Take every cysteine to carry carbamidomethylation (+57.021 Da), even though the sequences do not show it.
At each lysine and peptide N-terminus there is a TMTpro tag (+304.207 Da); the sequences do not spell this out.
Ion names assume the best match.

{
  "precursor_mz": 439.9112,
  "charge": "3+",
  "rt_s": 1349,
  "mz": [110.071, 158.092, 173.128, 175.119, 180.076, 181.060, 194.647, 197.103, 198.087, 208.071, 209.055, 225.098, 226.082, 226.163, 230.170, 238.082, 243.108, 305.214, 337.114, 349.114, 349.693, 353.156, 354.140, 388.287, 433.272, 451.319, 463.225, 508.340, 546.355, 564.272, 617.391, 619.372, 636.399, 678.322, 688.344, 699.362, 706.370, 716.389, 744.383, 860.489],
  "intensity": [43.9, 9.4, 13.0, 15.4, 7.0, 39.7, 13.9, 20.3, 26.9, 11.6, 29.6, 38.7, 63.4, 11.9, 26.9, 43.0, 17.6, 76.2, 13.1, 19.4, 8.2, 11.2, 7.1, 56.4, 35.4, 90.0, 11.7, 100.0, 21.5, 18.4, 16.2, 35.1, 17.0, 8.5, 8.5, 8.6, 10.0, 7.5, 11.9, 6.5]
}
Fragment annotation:
110.07 → H immonium
158.09 → y1-17
175.12 → y1
305.21 → intact tag
433.27 → b1
463.23 → y5
546.36 → b2
564.27 → y6
617.39 → b3
Best match: QLAHTGSSGR 0.99
Molecular formula: C48[13C]7H93N17[15N]2O18
Calculated mass: 1316.7122 Da
Protein's organism: Mus musculus
Precursor neutral mass: 1316.712 Da

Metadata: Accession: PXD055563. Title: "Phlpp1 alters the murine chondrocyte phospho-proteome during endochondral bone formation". The sample was obtained from Mus musculus. Recorded for this sample: material: chondrocytes; extract: total protein (unenriched); fraction: 12. Proteolysis: trypsin. Instrument = Orbitrap Fusion Lumos.